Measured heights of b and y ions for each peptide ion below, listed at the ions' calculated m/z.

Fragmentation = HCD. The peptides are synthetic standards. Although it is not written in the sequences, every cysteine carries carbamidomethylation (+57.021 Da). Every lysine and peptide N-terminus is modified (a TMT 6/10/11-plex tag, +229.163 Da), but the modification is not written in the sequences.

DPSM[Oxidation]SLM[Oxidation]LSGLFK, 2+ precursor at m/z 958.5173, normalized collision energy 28
345.1971	100	b1
376.2757	32	y1
523.3442	19	y2
529.2819	5	b3
636.4282	5	y3
676.3173	5	b4
693.4497	11	y4
763.3494	3	b5
780.4817	16	y5
786.4224	27	y12²⁺
876.4334	8	b6
893.5658	8	y6
1023.4688	3	b7
1040.6012	5	y7
1136.5529	3	b8
1153.6852	3	y8
1223.5850	3	b9
1393.6904	3	b11
1571.8374	11	y12

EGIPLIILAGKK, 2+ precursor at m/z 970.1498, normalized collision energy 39
359.2128	29	b1
376.2757	15	y1
416.2343	100	b2
529.3184	62	b3
544.3838	2	y6²⁺
600.9258	1	y7²⁺
626.3711	7	b4
705.9943	5	y9²⁺
733.5336	7	y2
739.4551	21	b5
790.5551	24	y3
852.5392	14	b6
861.5922	23	y4
965.6233	8	b7
974.6763	20	y5
1078.7074	4	b8
1087.7604	15	y6
1149.7445	2	b9
1200.8444	6	y7
1313.9285	2	y8
1410.9812	26	y9
1581.0868	1	y11

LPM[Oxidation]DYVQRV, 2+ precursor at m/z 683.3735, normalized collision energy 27
274.1874	2	y2
343.2543	100	b1
402.2459	2	y3
501.3144	2	y4
512.2501	11	y8²⁺
587.3424	1	b3
624.8340	20	b8²⁺
664.3777	70	y5
702.3694	49	b4
779.4046	2	y6
865.4327	4	b5
964.5011	5	b6
1023.4928	39	y8
1092.5597	1	b7

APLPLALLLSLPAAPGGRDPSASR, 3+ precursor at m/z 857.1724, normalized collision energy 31
175.1190	3	y1
301.2073	24	b1
500.2520	3	y10²⁺
511.3441	7	b3
517.2729	73	y5
619.8154	5	y13²⁺
676.3575	2	y14²⁺
719.8735	2	y15²⁺
721.4810	2	b5
776.4155	2	y16²⁺
792.5181	5	b6
832.9576	2	y17²⁺
889.4996	2	y18²⁺
905.6022	5	b7
925.0181	2	y19²⁺
969.6087	1	b18²⁺
999.4966	3	y10
1018.6862	3	b8
1027.1222	100	b19²⁺
1030.0865	11	y21²⁺
1086.6285	1	y22²⁺
1131.7703	2	b9
1135.1550	42	y23²⁺
1198.1992	3	b23²⁺
1218.8024	2	b10
1238.6237	8	y13
1331.8864	1	b11

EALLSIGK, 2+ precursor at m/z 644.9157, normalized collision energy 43
359.2128	80	b1
376.2757	23	y1
430.2499	100	b2
433.2972	75	y2
543.3340	95	b3
546.3813	29	y3
633.4133	61	y4
656.4180	49	b4
743.4501	42	b5
746.4974	30	y5
856.5341	7	b6
859.5814	12	y6
913.5556	5	b7
930.6185	14	y7

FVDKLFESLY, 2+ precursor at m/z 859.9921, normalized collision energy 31
377.2386	13	b1
382.1973	20	y3
476.3070	9	b2
531.3416	19	b5²⁺
591.3340	39	b3
604.8758	28	b6²⁺
669.3971	97	b7²⁺
712.9131	100	b8²⁺
769.4551	87	b9²⁺
1061.6759	5	b5
1128.6503	37	y7
1243.6771	12	y8
1337.7870	9	b7
1342.7456	14	y9

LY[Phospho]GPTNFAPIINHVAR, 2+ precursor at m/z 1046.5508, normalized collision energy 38
175.1190	44	y1
246.1561	18	y2
343.2543	100	b1
345.2245	12	y3
482.2834	23	y4
586.2839	53	b2
596.3263	22	y5
643.3054	34	b3
709.4104	20	y6
740.3582	2	b4
822.4944	3	y7
841.4058	6	b5
874.4421	4	b13²⁺
919.5472	73	y8
923.9764	4	b14²⁺
955.4488	25	b6
959.4949	3	b15²⁺
990.5844	37	y9
1102.5172	26	b7
1137.6527	20	y10
1173.5543	40	b8
1251.6957	16	y11
1352.7433	5	y12
1383.6912	5	b10
1449.7961	20	y13
1496.7751	4	b11
1506.8176	31	y14
1610.8181	6	b12
1749.8473	8	y15
1917.9825	4	b15